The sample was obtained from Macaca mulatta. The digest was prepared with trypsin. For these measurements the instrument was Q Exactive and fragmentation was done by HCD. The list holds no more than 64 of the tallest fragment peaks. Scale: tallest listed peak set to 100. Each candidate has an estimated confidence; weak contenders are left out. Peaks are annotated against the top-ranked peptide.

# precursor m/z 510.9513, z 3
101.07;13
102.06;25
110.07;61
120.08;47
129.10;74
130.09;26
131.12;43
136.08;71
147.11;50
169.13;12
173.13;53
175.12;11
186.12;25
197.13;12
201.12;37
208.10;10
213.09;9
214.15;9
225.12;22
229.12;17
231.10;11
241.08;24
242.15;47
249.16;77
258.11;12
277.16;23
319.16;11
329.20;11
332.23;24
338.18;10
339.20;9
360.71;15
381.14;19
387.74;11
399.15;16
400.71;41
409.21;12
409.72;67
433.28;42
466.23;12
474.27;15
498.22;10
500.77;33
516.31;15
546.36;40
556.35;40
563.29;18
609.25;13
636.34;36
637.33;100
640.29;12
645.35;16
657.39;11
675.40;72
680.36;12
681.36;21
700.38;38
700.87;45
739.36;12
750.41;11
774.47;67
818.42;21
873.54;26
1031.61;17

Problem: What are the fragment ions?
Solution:
101.07 immonium Q
102.06 immonium E
129.10 y1-H2O
130.09 y1-NH3
147.11 y1
214.15 a2
225.12 b2-NH3
242.15 b2
329.20 y6-H2O^2
332.23 y3
387.74 y7^2
433.28 y4
516.31 y10^2
546.36 y5
636.34 y12-H2O^2
640.29 b6-H2O
645.35 y12^2
675.40 y6
700.38 y13-H2O^2
700.87 y13-NH3^2
739.36 b7-H2O
774.47 y7
873.54 y8
1031.61 y10

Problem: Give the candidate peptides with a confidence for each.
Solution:
* IQEEGTVVELTGKK - confident

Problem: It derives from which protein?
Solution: Alpha-2-macroglobulin (A2M, I0FKF5), residues 326 to 339 (not unique: other genes encoding it, 2).